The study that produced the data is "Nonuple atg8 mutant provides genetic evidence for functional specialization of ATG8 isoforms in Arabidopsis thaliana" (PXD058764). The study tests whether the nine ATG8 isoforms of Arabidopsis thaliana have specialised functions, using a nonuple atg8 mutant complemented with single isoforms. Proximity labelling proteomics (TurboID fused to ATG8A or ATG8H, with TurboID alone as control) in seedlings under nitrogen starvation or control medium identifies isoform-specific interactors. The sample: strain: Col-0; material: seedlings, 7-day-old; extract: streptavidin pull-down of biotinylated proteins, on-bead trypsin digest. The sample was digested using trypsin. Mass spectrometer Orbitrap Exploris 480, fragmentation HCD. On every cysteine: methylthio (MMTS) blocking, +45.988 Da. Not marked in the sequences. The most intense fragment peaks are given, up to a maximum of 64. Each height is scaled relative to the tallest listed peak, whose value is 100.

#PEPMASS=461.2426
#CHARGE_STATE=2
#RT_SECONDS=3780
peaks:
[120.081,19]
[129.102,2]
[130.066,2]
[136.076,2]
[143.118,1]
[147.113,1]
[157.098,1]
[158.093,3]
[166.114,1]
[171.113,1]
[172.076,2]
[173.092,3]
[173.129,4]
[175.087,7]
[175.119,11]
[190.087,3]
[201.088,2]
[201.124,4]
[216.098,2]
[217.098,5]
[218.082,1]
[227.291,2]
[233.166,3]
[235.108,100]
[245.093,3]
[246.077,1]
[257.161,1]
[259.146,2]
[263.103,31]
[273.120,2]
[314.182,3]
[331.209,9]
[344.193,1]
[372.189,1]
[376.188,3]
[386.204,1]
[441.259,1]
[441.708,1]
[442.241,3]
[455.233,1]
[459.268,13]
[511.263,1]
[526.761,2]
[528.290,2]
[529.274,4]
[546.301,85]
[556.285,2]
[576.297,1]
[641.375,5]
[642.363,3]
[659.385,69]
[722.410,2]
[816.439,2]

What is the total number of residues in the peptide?
Residues: 8.

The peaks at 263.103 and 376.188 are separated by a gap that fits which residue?
Difference 113.085, in line with leucine or isoleucine (L/I) (residue mass 113.084).

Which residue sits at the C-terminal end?
Arginine, i.e. R.

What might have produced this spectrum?
DFLSQGVR
Probability correct: 0.99
Competing matches: none

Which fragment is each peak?
175.12  y1 +R
331.21  y3 +GV
459.27  y4 +Q
546.30  y5 +S
659.39  y6 +L
263.10  b2 +DF
376.19  b3 +L
158.09  y1-NH3
257.16  y2-NH3
314.18  y3-NH3
441.26  y4-H2O
442.24  y4-NH3
528.29  y5-H2O
529.27  y5-NH3
641.38  y6-H2O
642.36  y6-NH3
245.09  b2-H2O
235.11  a2
129.10  int. GV-CO
157.10  int. GV
173.13  int. LS-CO
201.12  int. LS
216.10  int. SQ
273.12  int. SQG
372.19  int. SQGV
386.20  int. LSQG
120.08  immonium F

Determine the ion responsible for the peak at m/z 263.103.
m/z 263.103 corresponds to b2, i.e. the first 2 residues (DF), charge 1+.

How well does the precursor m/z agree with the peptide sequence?
The error is -1.0 ppm, given a calculated m/z of 461.2431.

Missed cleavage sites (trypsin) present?
None.